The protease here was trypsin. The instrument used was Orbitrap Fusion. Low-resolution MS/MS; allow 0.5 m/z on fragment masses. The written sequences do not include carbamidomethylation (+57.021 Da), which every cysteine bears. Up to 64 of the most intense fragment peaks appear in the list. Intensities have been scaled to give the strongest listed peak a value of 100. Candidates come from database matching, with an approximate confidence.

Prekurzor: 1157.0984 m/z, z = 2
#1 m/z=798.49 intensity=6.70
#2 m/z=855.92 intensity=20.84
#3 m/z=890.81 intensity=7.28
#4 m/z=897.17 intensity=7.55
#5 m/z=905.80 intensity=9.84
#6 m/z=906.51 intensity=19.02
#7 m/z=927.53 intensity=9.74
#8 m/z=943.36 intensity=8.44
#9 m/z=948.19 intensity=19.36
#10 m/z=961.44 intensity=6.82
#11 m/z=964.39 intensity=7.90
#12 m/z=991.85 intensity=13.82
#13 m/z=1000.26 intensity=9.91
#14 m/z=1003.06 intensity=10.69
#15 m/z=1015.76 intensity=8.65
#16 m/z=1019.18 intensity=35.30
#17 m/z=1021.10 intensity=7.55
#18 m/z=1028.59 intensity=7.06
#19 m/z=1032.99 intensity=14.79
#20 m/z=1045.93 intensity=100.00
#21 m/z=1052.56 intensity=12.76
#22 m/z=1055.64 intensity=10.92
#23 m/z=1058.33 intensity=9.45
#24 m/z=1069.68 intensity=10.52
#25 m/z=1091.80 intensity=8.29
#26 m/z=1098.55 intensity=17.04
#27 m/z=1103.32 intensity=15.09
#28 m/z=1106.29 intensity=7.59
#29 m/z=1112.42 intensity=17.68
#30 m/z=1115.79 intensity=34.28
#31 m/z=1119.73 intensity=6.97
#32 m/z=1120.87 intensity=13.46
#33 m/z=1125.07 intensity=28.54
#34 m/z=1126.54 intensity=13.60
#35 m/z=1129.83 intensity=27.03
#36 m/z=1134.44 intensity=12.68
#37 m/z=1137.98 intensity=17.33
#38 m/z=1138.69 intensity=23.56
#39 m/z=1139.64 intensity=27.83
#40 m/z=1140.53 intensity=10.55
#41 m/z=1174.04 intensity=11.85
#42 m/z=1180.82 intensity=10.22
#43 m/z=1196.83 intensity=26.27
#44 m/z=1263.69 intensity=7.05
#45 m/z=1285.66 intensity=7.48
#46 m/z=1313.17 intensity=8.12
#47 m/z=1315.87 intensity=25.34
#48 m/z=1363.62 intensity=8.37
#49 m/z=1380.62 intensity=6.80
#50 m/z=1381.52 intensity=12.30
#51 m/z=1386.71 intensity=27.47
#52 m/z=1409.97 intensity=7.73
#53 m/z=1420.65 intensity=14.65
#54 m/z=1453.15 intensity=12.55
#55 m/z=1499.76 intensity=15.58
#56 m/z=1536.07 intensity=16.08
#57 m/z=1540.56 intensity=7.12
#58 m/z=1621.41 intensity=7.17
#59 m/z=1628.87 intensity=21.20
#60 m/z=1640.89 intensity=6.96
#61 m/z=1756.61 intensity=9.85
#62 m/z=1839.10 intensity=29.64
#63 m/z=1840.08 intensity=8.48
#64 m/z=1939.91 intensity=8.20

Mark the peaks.
1028.59: y9+, 1115.79: y10+, 1315.87: y12+, 1386.71: y13+, 1499.76: y14+, 1628.87: y15+, 1839.10: y17+, 1939.91: y18+, 1019.18: y19++, 927.53: b8+, 1069.68: b10+, 1285.66: b12+, 1098.55: y10-NH3+, 1380.62: b13-H2O+, 1840.08: y17+ isotope

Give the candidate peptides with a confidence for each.
M[Oxidation]EPTPIELAAESLQLGELVEK
Posterior probability: 99%
Other contenders: none close

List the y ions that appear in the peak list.
y9, y10, y12, y13, y14, y15, y17, y18 and y19.

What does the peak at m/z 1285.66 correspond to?
It is b12+ at m/z 1285.66: the first 12 residues (MEPTPIELAAES), charge 1+.